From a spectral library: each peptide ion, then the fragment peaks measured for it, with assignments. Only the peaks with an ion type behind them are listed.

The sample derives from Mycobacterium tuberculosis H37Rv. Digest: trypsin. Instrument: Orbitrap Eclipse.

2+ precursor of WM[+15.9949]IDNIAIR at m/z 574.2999
- 159.091 (53.7%) <Imm-W>
- 175.119 (58.6%) <y1>
- 334.122 (19.3%) <b2>
- 359.240 (13.1%) <y3>
- 586.364 (22.8%) <y5>
- 701.396 (46.9%) <y6>
- 814.479 (100.0%) <y7>
- 897.514 (26.4%) <y8-CH4SO>
- 961.507 (22.8%) <y8>
Match confidence: 99%

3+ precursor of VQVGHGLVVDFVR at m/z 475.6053
- 110.071 (26.6%) <Imm-H>
- 120.081 (34.1%) <Imm-F>
- 158.092 (9.3%) <y1-NH3>
- 167.092 (6.8%) <int. GH-CO>
- 171.114 (7.0%) <int. GL>
- 175.119 (51.8%) <y1>
- 195.087 (18.2%) <int. GH>
- 211.107 (16.8%) <b2-NH3>
- 228.134 (27.7%) <b2>
- 252.110 (10.9%) <int. GHG>
- 294.155 (16.5%) <int. VGH>
- 421.256 (55.8%) <y3>
- 436.265 (8.1%) <b9-H2O++>
- 521.298 (25.4%) <y9++>
- 536.284 (65.2%) <y4>
- 549.803 (11.4%) <y10++>
- 550.310 (13.0%) <y10++ isotope>
- 599.344 (24.8%) <y11++>
- 635.353 (69.9%) <y5>
- 654.368 (19.2%) <y12-H2O++>
- 654.862 (77.1%) <y12-NH3++>
- 674.367 (14.7%) <b7-NH3>
- 691.392 (31.7%) <b7>
- 734.423 (55.6%) <y6>
- 790.461 (12.8%) <b8>
- 847.513 (19.2%) <y7>
- 904.526 (100.0%) <y8>
Match confidence: 99%

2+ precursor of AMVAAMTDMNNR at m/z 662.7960
- 175.090 (56.4%) <a2>
- 175.119 (59.5%) <y1>
- 203.085 (45.7%) <b2>
- 289.162 (17.6%) <y2>
- 302.155 (56.6%) <b3>
- 534.246 (42.0%) <y4>
- 750.323 (61.3%) <y6>
- 881.361 (72.9%) <y7>
- 952.400 (58.0%) <y8>
- 1023.435 (100.0%) <y9>
Match confidence: 99%